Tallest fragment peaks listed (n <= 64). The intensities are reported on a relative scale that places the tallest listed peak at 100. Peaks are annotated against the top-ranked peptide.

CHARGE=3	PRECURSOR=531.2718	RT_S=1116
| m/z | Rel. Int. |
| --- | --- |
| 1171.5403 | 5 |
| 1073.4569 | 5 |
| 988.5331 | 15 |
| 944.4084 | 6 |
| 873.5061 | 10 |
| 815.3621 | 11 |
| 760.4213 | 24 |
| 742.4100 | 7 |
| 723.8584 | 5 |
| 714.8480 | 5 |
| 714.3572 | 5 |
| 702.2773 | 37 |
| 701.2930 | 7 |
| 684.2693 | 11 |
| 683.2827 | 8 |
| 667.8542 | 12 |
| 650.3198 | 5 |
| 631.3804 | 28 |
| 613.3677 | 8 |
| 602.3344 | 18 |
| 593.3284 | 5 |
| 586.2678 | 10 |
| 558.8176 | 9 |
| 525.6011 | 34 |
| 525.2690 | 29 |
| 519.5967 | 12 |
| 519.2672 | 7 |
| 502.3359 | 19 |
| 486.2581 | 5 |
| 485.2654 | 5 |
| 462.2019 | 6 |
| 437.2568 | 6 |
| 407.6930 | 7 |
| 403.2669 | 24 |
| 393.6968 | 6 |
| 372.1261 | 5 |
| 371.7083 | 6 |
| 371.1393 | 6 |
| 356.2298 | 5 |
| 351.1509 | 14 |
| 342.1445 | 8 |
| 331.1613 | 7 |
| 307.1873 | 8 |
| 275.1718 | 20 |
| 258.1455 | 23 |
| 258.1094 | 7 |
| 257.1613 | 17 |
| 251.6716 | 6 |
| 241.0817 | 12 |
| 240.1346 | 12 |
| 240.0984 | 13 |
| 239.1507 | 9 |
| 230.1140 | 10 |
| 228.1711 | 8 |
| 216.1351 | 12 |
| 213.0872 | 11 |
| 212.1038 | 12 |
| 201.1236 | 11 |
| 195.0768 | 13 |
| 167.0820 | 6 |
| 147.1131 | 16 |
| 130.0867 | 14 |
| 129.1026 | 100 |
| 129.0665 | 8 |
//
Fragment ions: y1 147.1131; y2 275.1718; y3 403.2669; y4 502.3359; y4++ 251.6716; y5 631.3804; y6 760.4213; y7 873.5061; y7++ 437.2568; y8 988.5331; y9++ 558.8176; y10++ 602.3344; y11++ 667.8542; b2 258.1094; y1-H2O 129.1026; y1-NH3 130.0867; y2-H2O 257.1613; y2-NH3 258.1455; y5-H2O 613.3677; y5-H2O++ 307.1873; y6-H2O 742.4100; y6-H2O++ 371.7083; y8-NH3++ 486.2581; y10-H2O++ 593.3284; y12-NH3++ 723.8584; b2-H2O 240.0984; b2-NH3 241.0817; b3-H2O 371.1393; b3-NH3 372.1261; b5-H2O 586.2678; b6-H2O 701.2930; b6-NH3 702.2773; b6-H2O++ 351.1509; b7-NH3 815.3621; b7-H2O++ 407.6930; b8-NH3 944.4084; b9-NH3 1073.4569; b10-H2O 1171.5403; b11-H2O++ 650.3198; a2 230.1140; precursor-H2O+++ 525.2690; precursor-NH3+++ 525.6011; internal SK 216.1351; internal VK 228.1711; internal SKD 331.1613; internal VKQ 356.2298; internal MSKD 462.2019
Candidates, best first:
1) QEMSKDLEEVKQK	0.99
Monoisotopic mass: 1590.7923 Da; Mass error: +0.8 ppm; Explained intensity: 82%; Backbone bonds with an ion: 11 of 12; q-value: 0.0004; Observed mass: 1590.794 Da

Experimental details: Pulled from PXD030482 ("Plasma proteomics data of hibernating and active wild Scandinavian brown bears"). The sample originates from Ursus arctos arctos. Plasma proteomics of wild subadult Scandinavian brown bears sampled during hibernation (winter) and in the active state (summer). Paired winter and summer samples from the same bears allow identification of proteins linked to hibernation physiology. EDTA plasma denatured with deoxycholate, reduced, alkylated, 50K MWCO filtration, permeate trypsin digested, StageTip desalted; nanoLC (C18, 60 min gradient) Q Exactive HF, data-dependent top-20 HCD, positive mode. Conditions of this sample: material: blood plasma (EDTA); extract: 50K MWCO filter permeate. Peptides were generated by digestion with trypsin. Peptides were fragmented with HCD and the spectra were recorded on Q Exactive HF.